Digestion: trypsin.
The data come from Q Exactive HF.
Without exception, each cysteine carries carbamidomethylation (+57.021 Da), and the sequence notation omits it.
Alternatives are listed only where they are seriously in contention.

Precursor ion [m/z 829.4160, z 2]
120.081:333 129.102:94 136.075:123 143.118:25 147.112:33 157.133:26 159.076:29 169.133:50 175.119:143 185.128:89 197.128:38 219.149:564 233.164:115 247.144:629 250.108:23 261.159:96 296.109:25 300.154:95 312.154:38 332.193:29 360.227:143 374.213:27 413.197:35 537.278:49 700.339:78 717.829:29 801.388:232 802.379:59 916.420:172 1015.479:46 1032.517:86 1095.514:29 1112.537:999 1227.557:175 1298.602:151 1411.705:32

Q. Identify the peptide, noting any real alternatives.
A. VFLADPVDTYYQAR - confident

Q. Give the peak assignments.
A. 120.081 imm. F | 136.075 imm. Y | 157.133 LA-28 internal | 169.133 PV-28 internal | 175.119 y1 | 185.128 LA internal | 197.128 PV internal | 219.149 a2 | 233.164 FL-28 internal | 247.144 b2 | 261.159 FL internal | 300.154 LAD internal | 312.154 DPV internal | 360.227 b3 | 374.213 y3 | 537.278 y4 | 700.339 y5 | 801.388 y6 | 916.420 y7 | 1015.479 y8 | 1095.514 y9-17 | 1112.537 y9 | 1227.557 y10 | 1298.602 y11

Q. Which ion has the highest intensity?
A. The m/z 1112.537 peak is y9, meaning the last 9 residues (PVDTYYQAR), charge 1+.

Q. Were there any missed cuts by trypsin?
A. No site was missed.

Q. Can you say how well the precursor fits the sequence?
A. The mass error is +1.6 ppm, as the calculated m/z is 829.4147.